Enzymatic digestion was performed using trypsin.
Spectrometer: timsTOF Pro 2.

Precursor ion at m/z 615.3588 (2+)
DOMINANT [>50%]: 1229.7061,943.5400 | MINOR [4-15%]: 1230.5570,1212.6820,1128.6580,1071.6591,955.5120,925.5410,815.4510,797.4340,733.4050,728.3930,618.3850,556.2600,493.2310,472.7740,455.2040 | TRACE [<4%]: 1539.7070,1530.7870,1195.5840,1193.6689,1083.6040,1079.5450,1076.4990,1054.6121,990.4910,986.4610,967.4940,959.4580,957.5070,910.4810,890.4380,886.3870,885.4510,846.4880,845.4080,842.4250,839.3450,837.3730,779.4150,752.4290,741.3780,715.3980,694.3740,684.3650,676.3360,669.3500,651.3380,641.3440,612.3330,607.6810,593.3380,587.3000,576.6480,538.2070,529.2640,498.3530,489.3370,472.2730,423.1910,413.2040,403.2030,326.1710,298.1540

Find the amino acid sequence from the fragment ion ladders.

The precursor ion (m/z 615.3588, charge 2+) has a neutral mass of 1228.703 Da.

From a start of water plus a proton (19.018), the y ions read from the C-terminal end:
y(n) 489.3370: +470.3192 = an open gap
y(n) 618.3850: +129.0480 = E
y(n) 733.4050: +115.0200 = D
y(n) 846.4880: +113.0830 = L/I
y(n) 943.5400: +97.0520 = P
y(n) 1128.6580: +185.1180 = possibly G + K
From the final y ion to the whole peptide (MH+): 101.05 = T

b ladder (N-terminus first), start = proton (1.007):
b(n) 612.3330: +611.3257 = an open gap
b(n) 741.3780: +129.0450 = E
b(n) 842.4250: +101.0470 = T
b(n) 955.5120: +113.0870 = L/I
b(n) 1083.6040: +128.0920 = K
The gap from the last b ion to the whole peptide (MH+, less water) is 128.10, which corresponds to K

Putting the steps together: T[185.1180]PLDETLKK. This is not a full sequence. Read L as L or I.

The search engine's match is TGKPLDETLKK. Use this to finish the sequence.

185.1180 Da is GK, whose residues add up to 185.116.
Its calculated mass is 1228.703 Da, and the precursor gives 1228.703.

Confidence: 99%
Assigned peaks:
m/z 298.1540: b6-NH3++
m/z 326.1710: internal PLD
m/z 413.2040: b8-NH3++
m/z 472.2730: y8++
m/z 489.3370: y4
m/z 556.2600: internal PLDET
m/z 612.3330: b6
m/z 618.3850: y5
m/z 715.3980: y6-H2O
m/z 733.4050: y6
m/z 741.3780: b7
m/z 842.4250: b8
m/z 846.4880: y7
m/z 925.5410: y8-H2O
m/z 943.5400: y8
m/z 955.5120: b9
m/z 1054.6121: y9-NH3
m/z 1083.6040: b10
m/z 1128.6580: y10
m/z 1229.7061: parent